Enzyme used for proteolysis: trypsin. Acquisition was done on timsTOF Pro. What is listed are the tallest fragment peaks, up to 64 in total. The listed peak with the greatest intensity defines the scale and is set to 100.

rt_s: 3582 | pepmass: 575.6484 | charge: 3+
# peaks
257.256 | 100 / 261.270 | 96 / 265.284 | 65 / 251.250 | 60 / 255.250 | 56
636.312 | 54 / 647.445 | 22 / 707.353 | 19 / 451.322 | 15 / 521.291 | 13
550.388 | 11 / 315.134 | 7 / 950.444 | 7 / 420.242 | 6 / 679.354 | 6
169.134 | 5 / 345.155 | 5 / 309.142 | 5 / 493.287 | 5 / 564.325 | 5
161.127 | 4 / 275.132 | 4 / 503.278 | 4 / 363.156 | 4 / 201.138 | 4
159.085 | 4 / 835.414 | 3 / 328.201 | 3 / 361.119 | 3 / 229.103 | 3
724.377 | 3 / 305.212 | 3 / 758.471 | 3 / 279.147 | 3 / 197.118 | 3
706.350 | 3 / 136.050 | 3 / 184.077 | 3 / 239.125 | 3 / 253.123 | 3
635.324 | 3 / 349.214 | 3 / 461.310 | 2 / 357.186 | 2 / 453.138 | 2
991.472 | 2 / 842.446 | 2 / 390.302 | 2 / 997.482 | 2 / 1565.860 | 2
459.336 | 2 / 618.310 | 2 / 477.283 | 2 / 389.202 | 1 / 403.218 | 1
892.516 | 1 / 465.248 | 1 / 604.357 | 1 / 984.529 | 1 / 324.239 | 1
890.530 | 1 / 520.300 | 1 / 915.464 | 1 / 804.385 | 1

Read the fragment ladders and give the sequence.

The precursor at m/z 575.6484, charge 3+, has a neutral mass of 1723.923 Da.

Beginning at water plus a proton (19.018), read the y ions from the C-terminus:
y1 451.322: +432.304 = K(+304.21)
y2 550.388: +99.066 = V
y3 647.445: +97.057 = P
y5 890.530: +243.085 = tentatively D + Q, or E + N, or G + W, order unknown
Remainder from the last y ion to MH+: 834.40 = residues left unassigned

b series from the N-terminal end, starting value H+ (1.007):
b1 420.242: +419.235 = D with the terminal +304.21
b2 521.291: +101.049 = T
b3 636.312: +115.021 = D
b4 707.353: +71.041 = A
b5 835.414: +128.061 = Q
b6 950.444: +115.030 = D

The complement of y 647.445 lies 128.05 from b 950.444: Q

[TMTpro]-DTDAQDQPVK[TMTpro], calculated mass 1723.924 Da, is the peptide that was matched.

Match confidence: almost certain
Peak identities: [(636.31, "b3"), (647.45, "y3"), (707.35, "b4"), (451.32, "y1"), (521.29, "b2"), (550.39, "y2"), (950.44, "b6"), (420.24, "b1"), (503.28, "b2-H2O"), (835.41, "b5"), (758.47, "y4-NH3"), (618.31, "b3-H2O"), (890.53, "y5")]